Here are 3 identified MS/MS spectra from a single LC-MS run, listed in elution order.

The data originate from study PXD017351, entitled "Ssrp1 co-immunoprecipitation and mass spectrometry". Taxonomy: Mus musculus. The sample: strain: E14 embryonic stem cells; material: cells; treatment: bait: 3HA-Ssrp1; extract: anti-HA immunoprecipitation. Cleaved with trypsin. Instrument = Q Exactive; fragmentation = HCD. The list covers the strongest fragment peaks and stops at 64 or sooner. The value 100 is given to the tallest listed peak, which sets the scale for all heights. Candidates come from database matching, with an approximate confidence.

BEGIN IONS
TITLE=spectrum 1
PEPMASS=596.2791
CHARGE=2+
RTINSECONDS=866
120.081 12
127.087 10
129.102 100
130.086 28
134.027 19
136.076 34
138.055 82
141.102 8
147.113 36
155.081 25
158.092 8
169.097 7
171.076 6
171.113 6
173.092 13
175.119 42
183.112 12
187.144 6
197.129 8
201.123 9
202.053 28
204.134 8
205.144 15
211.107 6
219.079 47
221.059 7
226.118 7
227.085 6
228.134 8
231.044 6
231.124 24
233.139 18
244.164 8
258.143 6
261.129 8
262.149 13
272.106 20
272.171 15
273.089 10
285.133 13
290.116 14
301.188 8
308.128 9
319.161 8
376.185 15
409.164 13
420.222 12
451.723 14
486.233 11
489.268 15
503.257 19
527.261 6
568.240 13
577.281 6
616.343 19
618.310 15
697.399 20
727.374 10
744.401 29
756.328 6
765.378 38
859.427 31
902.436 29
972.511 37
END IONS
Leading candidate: C[+58.0055]KHFELGGDK
Probability: 0.90
Fragment ions: [(129.102, "y1-H2O"), (765.378, "y7"), (147.113, "y1"), (902.436, "y8"), (130.086, "y1-NH3"), (272.106, "b2-H2O"), (134.027, "a1"), (618.310, "y6"), (376.185, "y4"), (489.268, "y5"), (451.723, "y8^2+"), (290.116, "b2"), (409.164, "b3-H2O"), (120.081, "F immonium"), (273.089, "b2-NH3"), (228.134, "int. LGG"), (319.161, "y3"), (527.261, "int. HFEL")]

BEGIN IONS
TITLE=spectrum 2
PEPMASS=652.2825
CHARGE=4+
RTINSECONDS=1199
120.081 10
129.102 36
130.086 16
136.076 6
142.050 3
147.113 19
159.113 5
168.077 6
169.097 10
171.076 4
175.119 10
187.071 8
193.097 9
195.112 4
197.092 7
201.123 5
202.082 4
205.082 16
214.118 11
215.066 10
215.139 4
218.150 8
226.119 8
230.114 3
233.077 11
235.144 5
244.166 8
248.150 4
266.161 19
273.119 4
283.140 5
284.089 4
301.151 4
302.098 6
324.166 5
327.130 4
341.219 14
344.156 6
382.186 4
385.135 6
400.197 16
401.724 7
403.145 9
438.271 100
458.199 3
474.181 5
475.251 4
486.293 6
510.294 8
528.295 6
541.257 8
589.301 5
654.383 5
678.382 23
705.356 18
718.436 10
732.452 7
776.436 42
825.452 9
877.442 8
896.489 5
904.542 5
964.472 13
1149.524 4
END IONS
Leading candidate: VNKEC[+58.0055]C[+58.0055]HGDLLEC[+58.0055]ADDRAELAK
Probability: 0.90
Fragment ions: [(129.102, "y1-H2O"), (266.161, "y5^2+"), (147.113, "y1"), (130.086, "y1-NH3"), (214.118, "b2"), (218.150, "y2"), (197.092, "b2-NH3"), (401.724, "y7^2+"), (201.123, "y2-NH3"), (1149.524, "y10")]

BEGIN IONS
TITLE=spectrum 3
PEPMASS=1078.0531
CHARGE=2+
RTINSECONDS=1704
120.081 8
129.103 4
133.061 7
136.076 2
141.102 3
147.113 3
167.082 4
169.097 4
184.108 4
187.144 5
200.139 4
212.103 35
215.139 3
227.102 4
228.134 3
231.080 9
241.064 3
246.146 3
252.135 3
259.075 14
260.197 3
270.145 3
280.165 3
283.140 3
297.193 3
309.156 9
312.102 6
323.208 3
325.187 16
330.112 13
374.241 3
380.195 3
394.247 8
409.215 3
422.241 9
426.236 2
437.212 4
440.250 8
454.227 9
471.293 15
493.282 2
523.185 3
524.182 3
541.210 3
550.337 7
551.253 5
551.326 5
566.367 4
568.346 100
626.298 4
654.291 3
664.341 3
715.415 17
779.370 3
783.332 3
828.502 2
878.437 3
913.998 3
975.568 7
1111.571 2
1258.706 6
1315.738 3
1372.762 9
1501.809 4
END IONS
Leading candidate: C[+58.0055]PAPNLEGGPSVFIFPPNIK
Probability: 0.90
Fragment ions: [(568.346, "y5"), (212.103, "int. PN"), (715.415, "y6"), (325.187, "int. PNL"), (471.293, "y4"), (259.075, "b2"), (330.112, "b3"), (454.227, "int. PNLE"), (1372.762, "y13"), (231.080, "a2"), (422.241, "int. PPNI"), (309.156, "int. PPN"), (120.081, "F immonium"), (975.568, "y8"), (312.102, "b3-H2O"), (184.108, "int. PN-CO"), (1501.809, "y14"), (169.097, "int. PA"), (626.298, "a6"), (200.139, "int. NL-CO"), (129.103, "y1-H2O"), (228.134, "int. NL"), (783.332, "b7"), (654.291, "b6"), (380.195, "int. PAPN"), (147.113, "y1"), (1315.738, "y12"), (374.241, "y3"), (524.182, "b5-NH3"), (541.210, "b5"), (241.064, "b2-H2O"), (141.102, "int. PA-CO"), (283.140, "int. APN"), (260.197, "y2"), (828.502, "y7")]